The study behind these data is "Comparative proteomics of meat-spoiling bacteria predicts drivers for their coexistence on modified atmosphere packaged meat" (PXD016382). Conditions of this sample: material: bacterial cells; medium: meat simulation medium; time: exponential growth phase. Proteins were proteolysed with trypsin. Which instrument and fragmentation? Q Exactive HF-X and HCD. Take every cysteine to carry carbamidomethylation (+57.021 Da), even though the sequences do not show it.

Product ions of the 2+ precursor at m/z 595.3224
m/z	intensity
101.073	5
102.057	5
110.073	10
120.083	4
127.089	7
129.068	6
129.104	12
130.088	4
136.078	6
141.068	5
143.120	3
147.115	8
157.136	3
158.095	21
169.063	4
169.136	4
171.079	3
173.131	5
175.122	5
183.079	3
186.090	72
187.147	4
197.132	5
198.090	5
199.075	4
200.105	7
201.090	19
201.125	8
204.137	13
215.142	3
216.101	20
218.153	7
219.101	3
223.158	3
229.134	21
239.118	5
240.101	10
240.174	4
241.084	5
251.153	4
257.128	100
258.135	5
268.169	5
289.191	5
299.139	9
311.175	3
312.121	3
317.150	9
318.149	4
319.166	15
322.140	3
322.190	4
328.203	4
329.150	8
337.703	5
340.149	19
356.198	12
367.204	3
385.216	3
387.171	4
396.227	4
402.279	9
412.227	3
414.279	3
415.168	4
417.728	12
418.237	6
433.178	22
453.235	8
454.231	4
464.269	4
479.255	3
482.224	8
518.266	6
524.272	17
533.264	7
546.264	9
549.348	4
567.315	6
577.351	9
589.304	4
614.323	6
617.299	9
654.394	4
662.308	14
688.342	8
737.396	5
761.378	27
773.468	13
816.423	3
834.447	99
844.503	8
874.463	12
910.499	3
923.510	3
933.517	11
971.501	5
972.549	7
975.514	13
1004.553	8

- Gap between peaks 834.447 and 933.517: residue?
  The distance between the peaks is 99.070, which fits the residue mass of valine (V), 99.068.

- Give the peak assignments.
  147.115 y1 +K, 218.153 y2 +A, 289.191 y3 +A, 402.279 y4 +I, 737.396 y7 +GYD, 834.447 y8 +P, 417.728 y8^2, 933.517 y9 +V, 1004.553 y10 +A, 186.090 b2 +NA, 257.128 b3 +A, 356.198 b4 +V, 129.104 y1-H2O, 130.088 y1-NH3, 201.125 y2-NH3, 169.063 b2-NH3, 239.118 b3-H2O, 240.101 b3-NH3, 158.095 a2, 229.134 a3, 328.203 a4, 169.136 int(VP-CO), 197.132 int(VP), 268.169 int(AVP), 318.149 int(PGY), 433.178 int(PGYD), 546.264 int(PGYDI), 617.299 int(PGYDIA), 136.078 imm Y

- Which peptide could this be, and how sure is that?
    NAAVPGYDIAAK (99%)
Apparently also in the isolation window: KVSVYPVAQEA (2+), giving 219.101 y2, 414.279 b4, 614.323 y6, 773.468 b7, 844.503 b8